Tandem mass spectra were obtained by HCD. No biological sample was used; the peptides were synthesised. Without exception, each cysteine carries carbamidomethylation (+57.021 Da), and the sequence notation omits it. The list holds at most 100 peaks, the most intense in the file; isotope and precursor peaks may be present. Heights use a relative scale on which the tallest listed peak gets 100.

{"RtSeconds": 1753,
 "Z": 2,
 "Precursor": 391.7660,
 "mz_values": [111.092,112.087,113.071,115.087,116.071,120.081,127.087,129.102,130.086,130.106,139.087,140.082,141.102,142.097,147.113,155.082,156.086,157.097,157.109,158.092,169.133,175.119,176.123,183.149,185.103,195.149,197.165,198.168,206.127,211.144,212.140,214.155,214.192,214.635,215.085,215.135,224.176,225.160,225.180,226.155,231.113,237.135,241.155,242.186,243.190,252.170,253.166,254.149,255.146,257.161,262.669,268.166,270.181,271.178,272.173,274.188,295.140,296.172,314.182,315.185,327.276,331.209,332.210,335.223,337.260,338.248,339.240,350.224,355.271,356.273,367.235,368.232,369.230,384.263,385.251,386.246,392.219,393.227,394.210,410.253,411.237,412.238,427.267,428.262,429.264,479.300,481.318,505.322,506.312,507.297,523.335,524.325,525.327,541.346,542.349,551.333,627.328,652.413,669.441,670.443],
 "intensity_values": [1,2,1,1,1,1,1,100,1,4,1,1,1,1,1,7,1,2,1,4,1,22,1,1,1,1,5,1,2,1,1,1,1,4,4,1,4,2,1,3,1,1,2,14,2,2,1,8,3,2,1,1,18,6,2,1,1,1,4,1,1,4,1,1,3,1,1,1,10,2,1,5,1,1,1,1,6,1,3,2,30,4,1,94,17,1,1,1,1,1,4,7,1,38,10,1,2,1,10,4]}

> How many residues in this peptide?
7 residues.

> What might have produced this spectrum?
IKIPGVR (prob. 99%)

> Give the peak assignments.
immonium R-NH3 = 112.09; internal-PG-CO = 127.09; internal-GV-CO = 129.10; internal-GV-CO M+1 = 130.11; internal-PG = 155.08; internal-PG M+1 = 156.09; internal-GV = 157.10; y1-H2O = 157.11; y1-NH3 = 158.09; y1 = 175.12; y1 M+1 = 176.12; internal-IP-CO = 183.15; internal-IP = 211.14; a2 = 214.19; y4++ = 214.64; y4++ M+1 = 215.14; b2-H2O = 224.18; b2-NH3 = 225.16; b2-H2O M+1 = 225.18; b2 = 242.19; b2 M+1 = 243.19; internal-PGV = 254.15; y2-NH3 = 257.16; internal-IPG = 268.17; y5++ = 271.18; y2 = 274.19; y3-NH3 = 314.18; y3-NH3 M+1 = 315.19; a3 = 327.28; y3 = 331.21; y3 M+1 = 332.21; y6++ = 335.22; b3-H2O = 337.26; b3-NH3 = 338.25; internal-KIP = 339.24; b3 = 355.27; b3 M+1 = 356.27; internal-IPGV = 367.24; y4-H2O = 410.25; y4-NH3 = 411.24; y4-NH3 M+1 = 412.24; y4 = 428.26; y4 M+1 = 429.26; y5-NH3 = 524.33; y5-NH3 M+1 = 525.33; y5 = 541.35; y5 M+1 = 542.35; y6-NH3 = 652.41; y6 = 669.44; y6 M+1 = 670.44

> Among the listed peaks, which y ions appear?
y1, y2, y3, y4, y5 and y6.

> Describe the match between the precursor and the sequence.
m/z (calc) = 391.7660; error = 0.0 ppm.